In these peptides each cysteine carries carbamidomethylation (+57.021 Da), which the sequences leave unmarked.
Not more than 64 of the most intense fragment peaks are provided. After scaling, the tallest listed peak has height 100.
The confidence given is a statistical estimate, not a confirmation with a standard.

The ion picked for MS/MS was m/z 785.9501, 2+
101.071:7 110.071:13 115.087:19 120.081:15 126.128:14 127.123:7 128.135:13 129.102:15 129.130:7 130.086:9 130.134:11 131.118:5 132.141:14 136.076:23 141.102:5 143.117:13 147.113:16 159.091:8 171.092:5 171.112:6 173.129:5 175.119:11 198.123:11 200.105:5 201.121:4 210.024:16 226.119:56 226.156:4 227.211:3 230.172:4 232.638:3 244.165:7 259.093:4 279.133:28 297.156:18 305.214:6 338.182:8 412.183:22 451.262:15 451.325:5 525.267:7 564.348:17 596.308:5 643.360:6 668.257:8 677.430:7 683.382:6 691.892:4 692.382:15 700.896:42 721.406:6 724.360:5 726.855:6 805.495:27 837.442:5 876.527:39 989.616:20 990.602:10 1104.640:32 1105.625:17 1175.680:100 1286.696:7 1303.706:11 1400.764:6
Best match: GLPQADLAQIILYR
Confidence in the match: near certain, 99%
PTMs: none
Chemical formula: C72H119N19O20
Theoretical neutral mass: 1569.8879 Da
Precursor mass error: -1.4 ppm
Intensity explained: 60%
Cleavages seen: 11 of 13
Neutral mass: 1569.886 Da
Residues the ladder does not order: G1-L2, P3-Q4
Matched peaks: 101.071 = imm. Q | 136.076 = imm. Y | 143.117 = a2 | 171.112 = b2 | 175.119 = y1 | 198.123 = PQ-CO internal | 226.119 = PQ internal | 297.156 = PQA internal | 338.182 = y2 | 412.183 = PQAD internal | 451.262 = y3 | 525.267 = PQADL internal | 564.348 = y4 | 643.360 = y11-H2O^2 | 677.430 = y5 | 691.892 = y12-H2O^2 | 692.382 = y12-NH3^2 | 700.896 = y12^2 | 805.495 = y6 | 876.527 = y7 | 989.616 = y8 | 1104.640 = y9 | 1175.680 = y10 | 1286.696 = y11-NH3 | 1400.764 = y12

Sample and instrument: Protease for the digest: trypsin. Fragments with a clear isotope pattern were recalculated as singly charged ions.